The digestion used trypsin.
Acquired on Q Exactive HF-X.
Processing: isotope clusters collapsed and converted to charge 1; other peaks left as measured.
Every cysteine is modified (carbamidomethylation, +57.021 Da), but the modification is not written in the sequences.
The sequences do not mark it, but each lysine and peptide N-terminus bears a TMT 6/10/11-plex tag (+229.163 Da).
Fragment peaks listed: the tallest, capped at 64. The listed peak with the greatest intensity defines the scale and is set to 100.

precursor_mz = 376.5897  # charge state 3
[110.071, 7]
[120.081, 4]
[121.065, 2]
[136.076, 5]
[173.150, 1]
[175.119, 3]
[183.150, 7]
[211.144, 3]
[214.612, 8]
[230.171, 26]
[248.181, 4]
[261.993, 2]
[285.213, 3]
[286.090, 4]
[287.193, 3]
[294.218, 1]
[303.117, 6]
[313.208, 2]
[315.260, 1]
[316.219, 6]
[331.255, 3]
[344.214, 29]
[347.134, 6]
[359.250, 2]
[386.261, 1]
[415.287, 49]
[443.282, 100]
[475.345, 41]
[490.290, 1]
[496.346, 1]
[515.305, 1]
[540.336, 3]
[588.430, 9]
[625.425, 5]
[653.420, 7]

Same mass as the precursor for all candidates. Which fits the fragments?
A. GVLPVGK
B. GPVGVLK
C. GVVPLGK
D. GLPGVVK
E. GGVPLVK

The peptide is GGVPLVK (E). Matched b and y ions: 2 for A, 3 for B, 2 for C, 4 for D and 7 for E.

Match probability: 0.95
Peak annotations:
475.35: y(2)
588.43: y(3)
287.19: b(1)
344.21: b(2)
443.28: b(3)
540.34: b(4)
653.42: b(5)
359.25: y(1)-NH3
316.22: a(2)
415.29: a(3)
625.43: a(5)
183.15: internal-PL-CO
211.14: internal-PL
230.17: cleaved tag